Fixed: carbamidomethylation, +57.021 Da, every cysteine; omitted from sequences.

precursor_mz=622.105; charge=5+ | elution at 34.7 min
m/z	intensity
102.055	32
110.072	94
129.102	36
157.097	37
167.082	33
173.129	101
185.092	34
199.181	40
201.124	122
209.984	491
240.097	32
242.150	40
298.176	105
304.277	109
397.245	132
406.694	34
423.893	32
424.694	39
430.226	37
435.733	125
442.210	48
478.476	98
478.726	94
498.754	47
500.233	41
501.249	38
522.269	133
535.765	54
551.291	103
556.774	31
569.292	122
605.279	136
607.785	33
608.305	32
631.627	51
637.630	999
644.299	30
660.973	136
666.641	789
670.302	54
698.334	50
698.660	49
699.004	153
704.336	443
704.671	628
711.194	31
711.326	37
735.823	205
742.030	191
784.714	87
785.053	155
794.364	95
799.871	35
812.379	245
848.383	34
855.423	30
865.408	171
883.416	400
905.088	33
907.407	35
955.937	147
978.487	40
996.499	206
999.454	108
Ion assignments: 551.291 -> y5 | 711.326 -> y6 +C | 848.383 -> y7 +H | 424.694 -> y7(2+) | 735.823 -> y12(2+) | 799.871 -> y13(2+) +K | 907.407 -> y15(2+) +SQ | 605.279 -> y15(3+) | 955.937 -> y16(2+) +P | 637.630 -> y16(3+) | 999.454 -> y17(2+) +S | 666.641 -> y17(3+) | 704.336 -> y18(3+) +L | 742.030 -> y19(3+) +I | 784.714 -> y21(3+) +GA | 185.092 -> b2 +PS | 298.176 -> b3 +L | 397.245 -> b4 +V | 569.292 -> b6 +GD | 812.379 -> b9 +GEG | 883.416 -> b10 +A | 996.499 -> b11 +I | 167.082 -> b2-H2O | 608.305 -> b7-H2O | 794.364 -> b9-H2O | 865.408 -> b10-H2O | 978.487 -> b11-H2O | 157.097 -> a2 | 855.423 -> a10 | 173.129 -> int. SL-CO | 201.124 -> int. SL | 242.150 -> int. GAI | 102.055 -> imm E | 110.072 -> imm H | 704.671 -> y18(3+) M+1 | 785.053 -> y21(3+) M+1
Peptide: PSLVGDGEGAILSPSQKPHICDHCSAAFR
Conf.: 99%
Chemical formula: C132H208N40O43S2; Bond coverage: 16 of 28; From protein: Zinc finger protein 281 (ZNF281, Q9Y2X9); Protein positions: 243-271; Precursor neutral mass: 3105.489 Da; Order not fixed by the main ion series: P1-S2, G5-D6, G7-E8, S15-Q16, P18-D22, S25-R29

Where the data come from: Species of origin: Homo sapiens. Sample details: strain: U2OS; material: cells; method: Q Exactive HF; fraction: F5. Proteins were digested with trypsin. Peptides were fragmented with HCD.